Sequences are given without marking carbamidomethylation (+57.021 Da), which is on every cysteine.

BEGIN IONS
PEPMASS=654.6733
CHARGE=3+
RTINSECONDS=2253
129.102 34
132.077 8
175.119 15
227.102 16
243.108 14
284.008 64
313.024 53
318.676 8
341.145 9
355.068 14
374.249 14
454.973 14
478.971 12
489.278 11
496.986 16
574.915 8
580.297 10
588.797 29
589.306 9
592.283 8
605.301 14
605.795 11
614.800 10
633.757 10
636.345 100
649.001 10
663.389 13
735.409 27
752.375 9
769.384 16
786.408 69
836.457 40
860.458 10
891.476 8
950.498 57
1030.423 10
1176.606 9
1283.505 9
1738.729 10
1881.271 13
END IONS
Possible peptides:
#1 KNQVAMNPQNTVFDAKR as its M+1 isotope	80%
#2 KNQVAMNPQ[+0.9840]NTVFDAKR	5%
Source protein: Heat shock 70 kDa protein 1-like (HSPA1L, P34931)
Residues: 58-74
Explained peaks for the first candidate: 175.12 -> y1 | 243.11 -> int(NQ) | 318.68 -> y5++ | 374.25 -> y3 | 489.28 -> y4 | 636.35 -> y5 | 735.41 -> y6 | 836.46 -> y7 | 950.50 -> y8

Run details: Material from Homo sapiens was analysed. Fragmentation = HCD.